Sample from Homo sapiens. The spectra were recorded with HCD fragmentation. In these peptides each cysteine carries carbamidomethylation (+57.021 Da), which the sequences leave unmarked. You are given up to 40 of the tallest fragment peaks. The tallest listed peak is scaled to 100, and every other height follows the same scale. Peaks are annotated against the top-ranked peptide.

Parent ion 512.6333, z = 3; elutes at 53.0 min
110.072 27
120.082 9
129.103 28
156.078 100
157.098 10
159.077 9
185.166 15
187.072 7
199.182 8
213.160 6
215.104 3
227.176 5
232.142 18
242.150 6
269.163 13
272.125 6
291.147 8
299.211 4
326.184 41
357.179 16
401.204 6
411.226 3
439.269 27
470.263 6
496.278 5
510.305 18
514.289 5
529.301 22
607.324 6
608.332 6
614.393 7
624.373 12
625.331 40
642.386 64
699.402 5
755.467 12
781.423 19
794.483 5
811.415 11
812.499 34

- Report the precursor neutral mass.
  That works out to 1534.878 Da: (m/z − 1.00728) × 3.

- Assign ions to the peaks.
  y1 +H	156.08
y2 +L	269.16
y3 +G	326.18
y4 +L	439.27
y5 +A	510.31
y6 +D	625.33
y8 +GV	781.42
b5	529.30
b6 +L	642.39
b7 +L	755.47
b8 +G	812.50
y6-H2O	607.32
b6-H2O	624.37
b8-H2O	794.48
a6	614.39
internal GV-CO	129.10
internal GV	157.10
internal GT	159.08
internal DA	187.07
internal LL-CO	199.18
internal VD	215.10
internal LL	227.18
internal ALG	242.15
internal GVD	272.13
internal DALG	357.18
internal GTEL	401.20
Imm-H	110.07

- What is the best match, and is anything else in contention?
  KGTELLLGVDALGLH (confidence 99%)

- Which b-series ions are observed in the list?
  b5, b6, b7 and b8.